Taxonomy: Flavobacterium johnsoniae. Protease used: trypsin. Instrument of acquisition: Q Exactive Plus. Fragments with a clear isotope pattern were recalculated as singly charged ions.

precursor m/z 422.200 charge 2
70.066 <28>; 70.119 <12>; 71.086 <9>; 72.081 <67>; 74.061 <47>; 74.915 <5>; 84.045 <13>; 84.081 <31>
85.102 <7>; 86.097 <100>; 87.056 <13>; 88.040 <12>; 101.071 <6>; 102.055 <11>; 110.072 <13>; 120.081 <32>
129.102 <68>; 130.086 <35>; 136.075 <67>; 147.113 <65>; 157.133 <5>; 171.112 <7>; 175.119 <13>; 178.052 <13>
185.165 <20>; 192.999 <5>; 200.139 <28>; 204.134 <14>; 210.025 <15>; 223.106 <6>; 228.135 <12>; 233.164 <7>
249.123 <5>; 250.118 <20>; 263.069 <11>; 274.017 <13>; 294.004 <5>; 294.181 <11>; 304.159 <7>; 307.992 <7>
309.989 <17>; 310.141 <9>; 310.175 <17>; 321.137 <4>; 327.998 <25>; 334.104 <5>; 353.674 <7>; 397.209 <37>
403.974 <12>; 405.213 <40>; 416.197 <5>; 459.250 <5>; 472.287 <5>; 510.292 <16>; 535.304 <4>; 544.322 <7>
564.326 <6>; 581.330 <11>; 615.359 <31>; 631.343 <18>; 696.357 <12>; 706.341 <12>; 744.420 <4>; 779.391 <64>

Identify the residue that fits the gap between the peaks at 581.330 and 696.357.
The spacing of 115.027 matches aspartate (D), whose residue mass is 115.027.

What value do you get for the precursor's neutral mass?
Multiplying (m/z − 1.00728) by 2 gives a neutral mass of 842.385 Da.

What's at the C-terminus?
Lysine (K)

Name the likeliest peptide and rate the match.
{"M[Oxidation]DALSYK": "secure"}

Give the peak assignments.
84.081 immonium K-17
86.097 immonium L/I
88.040 immonium D
129.102 y(1)-18
130.086 y(1)-17
136.075 immonium Y
147.113 y(1)
263.069 b(2)
310.175 y(2)
334.104 b(3)
397.209 y(3)
510.292 y(4)
581.330 y(5)
696.357 y(6)